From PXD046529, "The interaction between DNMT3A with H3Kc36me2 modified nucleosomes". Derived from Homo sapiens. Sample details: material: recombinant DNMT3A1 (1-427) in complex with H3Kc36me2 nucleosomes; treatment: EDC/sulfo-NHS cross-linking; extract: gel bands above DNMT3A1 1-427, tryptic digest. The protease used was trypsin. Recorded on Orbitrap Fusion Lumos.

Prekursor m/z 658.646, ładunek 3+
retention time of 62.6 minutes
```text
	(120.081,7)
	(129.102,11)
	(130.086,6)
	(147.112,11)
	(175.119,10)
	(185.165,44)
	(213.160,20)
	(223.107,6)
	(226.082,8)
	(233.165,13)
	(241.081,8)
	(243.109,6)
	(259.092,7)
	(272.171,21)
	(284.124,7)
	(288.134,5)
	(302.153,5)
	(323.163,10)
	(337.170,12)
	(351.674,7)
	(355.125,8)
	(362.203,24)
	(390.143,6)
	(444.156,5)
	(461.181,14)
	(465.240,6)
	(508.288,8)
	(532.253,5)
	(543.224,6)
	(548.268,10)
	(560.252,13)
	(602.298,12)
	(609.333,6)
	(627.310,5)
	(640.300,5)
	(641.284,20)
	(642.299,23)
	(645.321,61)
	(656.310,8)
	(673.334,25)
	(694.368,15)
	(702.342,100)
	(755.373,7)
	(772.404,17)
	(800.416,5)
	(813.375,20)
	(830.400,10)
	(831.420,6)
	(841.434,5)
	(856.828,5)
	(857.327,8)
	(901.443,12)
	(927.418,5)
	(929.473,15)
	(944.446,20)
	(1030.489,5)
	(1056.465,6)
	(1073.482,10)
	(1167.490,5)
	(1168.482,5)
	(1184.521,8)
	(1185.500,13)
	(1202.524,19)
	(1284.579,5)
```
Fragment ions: 147.11 y_1, 362.20 y_3, 548.27 y_5, 645.32 y_6, 323.16 y_6++, 702.34 y_7, 351.67 y_7++, 830.40 y_8, 944.45 y_9, 1073.48 y_10, 1202.52 y_11, 213.16 b_2, 602.30 b_6, 673.33 b_7, 772.40 b_8, 901.44 b_9, 1030.49 b_10, 129.10 y_1-H2O, 130.09 y_1-NH3, 627.31 y_6-H2O, 813.38 y_8-NH3, 927.42 y_9-NH3, 1056.47 y_10-NH3, 1184.52 y_11-H2O, 1185.50 y_11-NH3, 1284.58 y_12-NH3, 642.30 y_12-H2O++, 609.33 b_7-CH4SO, 656.31 b_7-NH3, 755.37 b_8-NH3, 185.17 a_2, 241.08 int. EE-H2O, 243.11 int. NQ, 259.09 int. EE, 284.12 int. PGE, 390.14 int. AGM[Oxidation]N
Leading candidate: VIAGM[Oxidation]NAVEENQGPGESQK
Conf.: confident
PTMs: oxidation on M5
Elemental formula: C80H132N24O32S
Monoisotopic mass: 1972.9160 Da
Bonds covered: 12 of 18
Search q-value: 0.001
Source protein: DNA (cytosine-5)-methyltransferase 3A (DNMT3A, Q9Y6K1)
Protein's organism: Homo sapiens
Observed mass: 1972.916 Da
Order not fixed by the main ion series: V1-I2, A3-N6, G15-E16, S17-Q18